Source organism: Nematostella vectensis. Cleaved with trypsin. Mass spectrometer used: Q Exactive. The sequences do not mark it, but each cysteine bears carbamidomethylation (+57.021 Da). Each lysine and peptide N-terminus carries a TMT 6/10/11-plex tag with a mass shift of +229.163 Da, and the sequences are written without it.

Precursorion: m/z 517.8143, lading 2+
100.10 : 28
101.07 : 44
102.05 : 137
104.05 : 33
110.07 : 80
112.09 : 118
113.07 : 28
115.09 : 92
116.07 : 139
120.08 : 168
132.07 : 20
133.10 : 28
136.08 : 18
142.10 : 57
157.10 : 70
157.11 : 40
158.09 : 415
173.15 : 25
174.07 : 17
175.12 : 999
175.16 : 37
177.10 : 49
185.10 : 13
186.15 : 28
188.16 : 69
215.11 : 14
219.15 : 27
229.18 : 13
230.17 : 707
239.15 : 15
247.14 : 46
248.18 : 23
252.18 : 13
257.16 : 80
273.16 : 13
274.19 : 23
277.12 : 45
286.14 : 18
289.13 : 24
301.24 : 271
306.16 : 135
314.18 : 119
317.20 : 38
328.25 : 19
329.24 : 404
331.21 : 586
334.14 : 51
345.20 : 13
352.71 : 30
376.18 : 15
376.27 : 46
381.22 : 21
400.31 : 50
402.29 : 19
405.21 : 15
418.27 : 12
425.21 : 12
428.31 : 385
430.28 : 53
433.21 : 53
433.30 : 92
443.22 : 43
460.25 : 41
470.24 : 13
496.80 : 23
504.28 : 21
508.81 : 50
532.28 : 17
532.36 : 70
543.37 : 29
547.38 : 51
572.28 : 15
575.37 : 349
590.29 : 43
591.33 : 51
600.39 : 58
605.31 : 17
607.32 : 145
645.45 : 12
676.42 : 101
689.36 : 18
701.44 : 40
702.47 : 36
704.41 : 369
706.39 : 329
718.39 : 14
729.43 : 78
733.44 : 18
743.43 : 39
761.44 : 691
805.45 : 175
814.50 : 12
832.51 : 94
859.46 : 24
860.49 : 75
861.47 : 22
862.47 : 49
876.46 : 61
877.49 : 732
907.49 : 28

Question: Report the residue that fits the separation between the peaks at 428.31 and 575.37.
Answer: Delta = 147.06; match: phenylalanine (F) (residue mass 147.07).

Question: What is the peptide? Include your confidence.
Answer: VVFEGVR (very strong)

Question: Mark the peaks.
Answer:
- 175.12: y1
- 274.19: y2
- 331.21: y3
- 460.25: y4
- 607.32: y5
- 706.39: y6
- 329.24: b1
- 428.31: b2
- 575.37: b3
- 704.41: b4
- 761.44: b5
- 157.11: y1-H2O
- 158.09: y1-NH3
- 257.16: y2-NH3
- 314.18: y3-NH3
- 443.22: y4-NH3
- 590.29: y5-NH3
- 689.36: y6-NH3
- 743.43: b5-H2O
- 301.24: a1
- 400.31: a2
- 547.38: a3
- 676.42: a4
- 733.44: a5
- 508.81: precursor-H2O²⁺
- 157.10: internal GV
- 219.15: internal VF-CO
- 247.14: internal VF
- 277.12: internal FE
- 286.14: internal EGV
- 334.14: internal FEG
- 376.18: internal VFE
- 433.21: internal VFEG
- 102.05: imm E
- 112.09: imm R-NH3
- 120.08: imm F
- 230.17: whole tag

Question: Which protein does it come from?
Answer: Uncharacterized protein (NEMVEDRAFT_v1g198667, A7RL30), residues 1696 to 1702.

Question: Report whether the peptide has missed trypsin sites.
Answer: None present.

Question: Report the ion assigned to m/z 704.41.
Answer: mz=704.41; ion=b4; description=the first 4 residues (VVFE), charge 1+